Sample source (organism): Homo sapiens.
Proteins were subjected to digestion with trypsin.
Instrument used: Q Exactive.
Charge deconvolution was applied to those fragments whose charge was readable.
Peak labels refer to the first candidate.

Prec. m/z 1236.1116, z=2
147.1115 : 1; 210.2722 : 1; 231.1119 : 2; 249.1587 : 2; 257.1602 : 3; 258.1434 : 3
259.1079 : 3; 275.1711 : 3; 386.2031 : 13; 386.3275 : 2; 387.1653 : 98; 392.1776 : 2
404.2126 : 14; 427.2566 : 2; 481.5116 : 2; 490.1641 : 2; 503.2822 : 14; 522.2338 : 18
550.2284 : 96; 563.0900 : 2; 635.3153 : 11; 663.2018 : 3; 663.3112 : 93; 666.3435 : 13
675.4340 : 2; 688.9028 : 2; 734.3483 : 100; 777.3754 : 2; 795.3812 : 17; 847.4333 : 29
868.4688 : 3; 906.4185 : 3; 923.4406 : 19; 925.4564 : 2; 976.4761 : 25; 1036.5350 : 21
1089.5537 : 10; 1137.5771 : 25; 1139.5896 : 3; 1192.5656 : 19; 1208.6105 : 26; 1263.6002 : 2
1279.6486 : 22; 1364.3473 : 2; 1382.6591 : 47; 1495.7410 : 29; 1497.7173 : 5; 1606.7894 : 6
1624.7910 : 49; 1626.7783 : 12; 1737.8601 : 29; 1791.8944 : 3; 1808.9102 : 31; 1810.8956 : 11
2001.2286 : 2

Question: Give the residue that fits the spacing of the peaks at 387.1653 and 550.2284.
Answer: The residue matching the gap of 163.0631 is tyrosine (Y), residue mass 163.0633.

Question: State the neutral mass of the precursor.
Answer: Evaluating 2 × (m/z − 1.00728) gives 2470.209 Da.

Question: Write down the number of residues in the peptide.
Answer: Residue count: 21.

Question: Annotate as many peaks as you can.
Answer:
ion	m/z
y1 +K	147.1115
y2 +Q	275.1711
y3 +E	404.2126
y4 +V	503.2822
y5 +Y	666.3435
y6 +E	795.3812
y7 +Q	923.4406
y8 +L	1036.5350
y9 +T	1137.5771
y10 +A	1208.6105
y11 +A	1279.6486
y12 +C	1382.6591
y13 +L	1495.7410
y14 +E	1624.7910
y15 +I	1737.8601
y16 +A	1808.9102
b2 +(pyro)-QF	259.1079
b3 +Q	387.1653
b4 +Y	550.2284
b5 +I	663.3112
b6 +A	734.3483
b7 +I	847.4333
b8 +E	976.4761
b9 +L	1089.5537
b10 +C	1192.5656
b11 +A	1263.6002
y2-18	257.1602
y2-17	258.1434
y3-18	386.2031
y6-18	777.3754
y7-17	906.4185
y14-18	1606.7894
y16-17	1791.8944
a2	231.1119
a4	522.2338
a5	635.3153
internal-EYV	392.1776
internal-IAIE	427.2566

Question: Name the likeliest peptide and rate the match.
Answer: {"(pyro)-QFQYIAIELCAATLQEYVEQK": 0.99}

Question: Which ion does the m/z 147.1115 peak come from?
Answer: Peak m/z 147.1115 -> y1: the last residue (K), charge 1+.